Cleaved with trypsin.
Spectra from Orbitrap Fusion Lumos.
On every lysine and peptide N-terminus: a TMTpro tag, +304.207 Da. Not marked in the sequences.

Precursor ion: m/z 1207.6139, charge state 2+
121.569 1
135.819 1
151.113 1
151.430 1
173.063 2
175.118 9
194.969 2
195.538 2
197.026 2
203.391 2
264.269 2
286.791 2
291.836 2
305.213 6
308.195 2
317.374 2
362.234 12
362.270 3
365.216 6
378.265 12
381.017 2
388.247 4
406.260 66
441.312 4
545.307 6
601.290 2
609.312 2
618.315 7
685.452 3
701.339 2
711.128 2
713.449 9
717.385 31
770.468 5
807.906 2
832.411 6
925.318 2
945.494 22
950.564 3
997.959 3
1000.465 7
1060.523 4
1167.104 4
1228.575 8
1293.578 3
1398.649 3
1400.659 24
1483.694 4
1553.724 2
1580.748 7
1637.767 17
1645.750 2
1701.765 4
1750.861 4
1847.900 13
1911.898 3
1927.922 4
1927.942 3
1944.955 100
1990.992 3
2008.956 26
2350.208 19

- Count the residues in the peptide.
  It contains 19 residues.

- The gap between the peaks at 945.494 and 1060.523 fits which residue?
  The step is 115.029; aspartate (D) has residue mass 115.027 and matches it.

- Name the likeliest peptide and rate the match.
  TPPLGPM[Oxidation]PNEDIDVSNLER
Probability correct: 99%
Not ruled out: nothing close

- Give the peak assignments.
  y1+ = 175.12, tag ion = 305.21, int(PPL) = 308.20, int(PPLG) = 365.22, a1+ = 378.27, b1+ = 406.26, y5-NH3+ = 601.29, y5+ = 618.32, a4+ = 685.45, b4+ = 713.45, y6+ = 717.39, b5+ = 770.47, y7+ = 832.41, y8+ = 945.49, b7-CH4SO+ = 950.56, y9+ = 1060.52, y12+ = 1400.66, y13-CH4SO+ = 1483.69, y14-CH4SO+ = 1580.75, y15-CH4SO+ = 1637.77, y15+ = 1701.77, y16-CH4SO+ = 1750.86, y17-CH4SO+ = 1847.90, y17+ = 1911.90, y18-CH4SO+ = 1944.96, y18+ = 2008.96

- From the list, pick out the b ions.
  b1, b4 and b5.

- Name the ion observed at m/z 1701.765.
  m/z 1701.765 is y15+: the last 15 residues (GPMPNEDIDVSNLER), charge 1+.

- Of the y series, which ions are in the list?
  y1, y5, y6, y7, y8, y9, y12, y15, y17 and y18.